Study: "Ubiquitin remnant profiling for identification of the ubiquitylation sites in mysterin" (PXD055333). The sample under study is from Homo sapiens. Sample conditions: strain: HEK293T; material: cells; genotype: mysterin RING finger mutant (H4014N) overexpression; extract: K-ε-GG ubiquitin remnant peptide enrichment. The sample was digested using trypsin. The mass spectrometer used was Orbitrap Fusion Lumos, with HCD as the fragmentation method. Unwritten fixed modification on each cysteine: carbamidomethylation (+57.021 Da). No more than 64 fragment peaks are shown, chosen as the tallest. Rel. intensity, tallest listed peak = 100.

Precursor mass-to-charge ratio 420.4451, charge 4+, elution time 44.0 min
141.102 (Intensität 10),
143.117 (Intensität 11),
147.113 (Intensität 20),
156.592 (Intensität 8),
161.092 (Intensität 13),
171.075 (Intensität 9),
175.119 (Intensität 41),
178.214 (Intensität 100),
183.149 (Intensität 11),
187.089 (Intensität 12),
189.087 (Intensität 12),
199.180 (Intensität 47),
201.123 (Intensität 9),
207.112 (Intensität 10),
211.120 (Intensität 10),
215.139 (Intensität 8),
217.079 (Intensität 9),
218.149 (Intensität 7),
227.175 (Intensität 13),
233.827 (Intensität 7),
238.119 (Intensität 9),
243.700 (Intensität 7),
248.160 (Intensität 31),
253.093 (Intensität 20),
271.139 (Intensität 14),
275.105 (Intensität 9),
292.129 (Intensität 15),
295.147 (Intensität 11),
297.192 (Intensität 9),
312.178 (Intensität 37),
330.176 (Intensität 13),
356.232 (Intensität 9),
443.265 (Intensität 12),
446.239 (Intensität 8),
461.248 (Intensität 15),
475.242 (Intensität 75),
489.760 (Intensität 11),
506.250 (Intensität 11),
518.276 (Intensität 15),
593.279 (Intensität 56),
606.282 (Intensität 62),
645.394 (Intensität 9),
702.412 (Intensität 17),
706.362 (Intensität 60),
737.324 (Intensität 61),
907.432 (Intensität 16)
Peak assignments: y3 475.242, y4 606.282, y5 737.324, y1 175.119, y2 312.178, y7 907.432, y2++ 156.592
Proposed sequence: NK(gg)DHYGIMMYHR
Confidence in the match: secure, 99%
Mods: a diglycine remnant of ubiquitin on K2
Molecular formula: C72H107N23O20S2
Calculated monoisotopic mass: 1677.7504 Da
From protein: MORC family CW-type zinc finger protein 3 (MORC3, Q14149)
Organism: Homo sapiens
Measured neutral mass: 1677.751 Da
Stretches of unproven order: N1-Y5, G6-I7